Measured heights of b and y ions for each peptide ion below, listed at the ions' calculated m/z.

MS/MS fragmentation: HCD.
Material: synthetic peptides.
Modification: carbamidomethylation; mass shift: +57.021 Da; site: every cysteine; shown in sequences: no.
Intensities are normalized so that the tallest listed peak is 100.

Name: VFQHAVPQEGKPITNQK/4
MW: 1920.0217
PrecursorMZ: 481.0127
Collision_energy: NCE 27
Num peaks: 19
147.113 32 y1
247.144 42 b2
292.153 7 b5++
341.687 8 b6++
350.703 13 y6++
413.895 99 y11+++
490.262 11 y4
507.783 18 y9++
516.283 16 y14+++
547.275 12 b10++
558.969 11 y15+++
571.812 8 y10++
583.299 47 b5
607.992 80 y16+++
620.338 100 y11++
669.872 9 y12++
682.367 37 b6
700.399 42 y6
773.920 10 y14++

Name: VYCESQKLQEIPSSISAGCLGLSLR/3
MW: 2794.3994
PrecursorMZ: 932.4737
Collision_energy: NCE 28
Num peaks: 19
175.119 23 y1
288.203 9 y2
375.235 16 y3
545.341 16 y5
568.774 12 b9++
633.295 35 b10++
658.425 10 y6
709.377 70 y14++
818.455 15 y7
875.477 71 y8
895.398 12 b7
946.514 42 y9
1008.482 18 b8
1033.546 100 y10
1136.541 18 b9
1146.630 18 y11
1265.583 31 b10
1378.667 47 b11
1417.747 92 y14

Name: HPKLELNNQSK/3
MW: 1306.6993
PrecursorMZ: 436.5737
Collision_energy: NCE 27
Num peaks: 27
147.113 9 y1
234.145 12 y2
235.119 11 b2
238.627 1 y4++
238.653 2 b4++
295.648 2 y5++
303.174 5 b5++
352.190 3 y6++
359.716 10 b6++
362.203 4 y3
363.214 3 b3
416.737 3 b7++
473.759 6 b8++
476.246 22 y4
537.301 12 y9++
537.788 8 b9++
581.304 2 b10++
585.828 100 y10++
590.289 42 y5
605.341 9 b5
703.373 19 y6
718.425 3 b6
832.416 9 y7
945.500 16 y8
946.510 8 b8
1073.595 2 y9
1074.569 1 b9

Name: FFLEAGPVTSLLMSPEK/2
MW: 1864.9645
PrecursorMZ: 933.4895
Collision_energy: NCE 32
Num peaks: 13
147.113 12 y1
295.144 100 b2
373.208 41 y3
408.228 15 b3
460.240 27 y4
591.281 29 y5
704.365 15 y6
904.481 10 y8
1005.529 29 y9
1201.650 79 y11
1258.671 98 y12
1329.708 64 y13
1458.751 44 y14

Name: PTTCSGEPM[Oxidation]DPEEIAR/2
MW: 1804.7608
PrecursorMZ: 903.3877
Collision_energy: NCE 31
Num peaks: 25
175.119 8 y1
199.108 9 b2
246.156 10 y2
300.155 8 b3
359.240 8 y3
460.186 12 b4
488.283 7 y4
537.250 13 y9++
547.218 7 b5
604.240 2 b6
714.378 99 y6
733.282 35 b7
753.814 3 y13++
804.337 5 y14++
829.405 11 y7
854.861 2 y15++
976.440 2 y8
977.370 2 b9
1073.493 100 y9
1092.397 11 b10
1202.536 6 y10
1259.557 18 y11
1346.589 20 y12
1506.620 8 y13
1607.668 7 y14

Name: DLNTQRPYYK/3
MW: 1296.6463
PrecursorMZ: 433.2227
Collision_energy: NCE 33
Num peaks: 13
147.113 98 y1
229.118 20 b2
310.176 31 y2
363.700 7 y5++
427.730 11 y6++
473.239 5 y3
478.253 49 y7++
535.275 100 y8++
570.292 16 y4
591.817 4 y9++
726.393 10 y5
854.452 12 y6
955.500 5 y7